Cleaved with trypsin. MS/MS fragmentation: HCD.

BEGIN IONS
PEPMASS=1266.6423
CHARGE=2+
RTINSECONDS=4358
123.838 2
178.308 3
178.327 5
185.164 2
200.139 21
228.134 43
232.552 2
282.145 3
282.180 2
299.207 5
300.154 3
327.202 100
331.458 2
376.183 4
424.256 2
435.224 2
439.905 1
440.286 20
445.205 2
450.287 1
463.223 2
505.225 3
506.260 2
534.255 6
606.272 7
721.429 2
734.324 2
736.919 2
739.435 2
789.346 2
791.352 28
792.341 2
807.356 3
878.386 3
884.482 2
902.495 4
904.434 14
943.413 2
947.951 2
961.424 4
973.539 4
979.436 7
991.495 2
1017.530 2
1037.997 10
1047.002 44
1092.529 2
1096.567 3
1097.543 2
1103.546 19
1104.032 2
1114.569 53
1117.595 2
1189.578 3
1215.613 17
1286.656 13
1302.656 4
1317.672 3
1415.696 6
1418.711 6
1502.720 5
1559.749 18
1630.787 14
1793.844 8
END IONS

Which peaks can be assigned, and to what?
376.183 [y3 +NDK] | 505.225 [y4 +E] | 606.272 [y5 +T] | 734.324 [y6 +Q] | 791.352 [y7 +G] | 904.434 [y8 +I] | 1114.569 [y10 +PI] | 1215.613 [y11 +T] | 1286.656 [y12 +A] | 1415.696 [y13 +E] | 1502.720 [y14 +S] | 1559.749 [y15 +G] | 1630.787 [y16 +A] | 1793.844 [y17 +Y] | 947.951 [y18^2 +T] | 1047.002 [y20^2 +PT] | 1103.546 [y21^2 +I] | 228.134 [b2 +NI] | 327.202 [b3 +V] | 440.286 [b4 +I] | 739.435 [b7 +PTT] | 902.495 [b8 +Y] | 973.539 [b9 +A] | 1117.595 [b11 +GS] | 1317.672 [b13 +EA] | 1418.711 [b14 +T] | 1096.567 [y10-18] | 1097.543 [y10-17] | 1037.997 [y20-18^2] | 721.429 [b7-18] | 884.482 [b8-18] | 200.139 [a2] | 299.207 [a3] | 282.145 [internal-PTT-18] | 300.154 [internal-PTT] | 534.255 [internal-PTTYA]

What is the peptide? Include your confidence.
NIVIPTTYAGSEATPIIGQTENDK
Confidence: very high, 99%

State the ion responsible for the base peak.
The m/z 327.202 peak is b3, meaning the first 3 residues (NIV), charge 1+.